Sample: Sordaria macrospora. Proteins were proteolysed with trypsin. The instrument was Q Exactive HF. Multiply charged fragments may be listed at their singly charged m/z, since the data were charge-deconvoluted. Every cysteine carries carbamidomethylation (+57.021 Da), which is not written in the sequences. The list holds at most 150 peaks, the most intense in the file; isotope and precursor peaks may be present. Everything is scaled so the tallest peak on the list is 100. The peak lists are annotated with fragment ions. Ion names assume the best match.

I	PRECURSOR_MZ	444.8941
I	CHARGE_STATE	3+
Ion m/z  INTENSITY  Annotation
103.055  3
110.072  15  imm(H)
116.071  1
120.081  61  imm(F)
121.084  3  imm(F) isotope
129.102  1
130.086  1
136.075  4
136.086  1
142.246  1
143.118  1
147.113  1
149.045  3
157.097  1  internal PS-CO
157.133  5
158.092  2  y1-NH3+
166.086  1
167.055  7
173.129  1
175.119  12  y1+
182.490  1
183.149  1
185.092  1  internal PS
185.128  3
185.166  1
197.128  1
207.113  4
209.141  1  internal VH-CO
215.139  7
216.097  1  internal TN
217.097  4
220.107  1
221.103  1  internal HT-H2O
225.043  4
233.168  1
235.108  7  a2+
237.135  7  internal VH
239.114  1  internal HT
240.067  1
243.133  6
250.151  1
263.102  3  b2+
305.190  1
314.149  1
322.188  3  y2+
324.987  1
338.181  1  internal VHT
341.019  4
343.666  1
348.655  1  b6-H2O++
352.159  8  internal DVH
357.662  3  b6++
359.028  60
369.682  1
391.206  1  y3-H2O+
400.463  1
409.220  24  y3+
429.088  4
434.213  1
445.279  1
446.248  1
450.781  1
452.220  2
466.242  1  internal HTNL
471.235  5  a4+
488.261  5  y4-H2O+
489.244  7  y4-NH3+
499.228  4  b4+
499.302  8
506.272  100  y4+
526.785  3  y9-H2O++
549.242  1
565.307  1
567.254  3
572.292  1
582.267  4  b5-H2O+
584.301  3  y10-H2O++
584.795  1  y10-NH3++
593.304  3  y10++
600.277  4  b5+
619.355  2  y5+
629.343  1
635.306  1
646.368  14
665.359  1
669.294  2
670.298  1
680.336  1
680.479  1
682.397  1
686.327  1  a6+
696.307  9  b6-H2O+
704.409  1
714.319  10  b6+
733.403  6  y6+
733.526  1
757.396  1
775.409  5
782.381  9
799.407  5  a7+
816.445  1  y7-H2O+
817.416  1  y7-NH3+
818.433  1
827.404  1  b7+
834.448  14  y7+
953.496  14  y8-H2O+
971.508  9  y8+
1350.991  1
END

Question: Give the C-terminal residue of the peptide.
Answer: R, that is, arginine.

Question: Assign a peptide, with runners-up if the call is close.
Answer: FDVHTNLPSFR
Match probability: 99%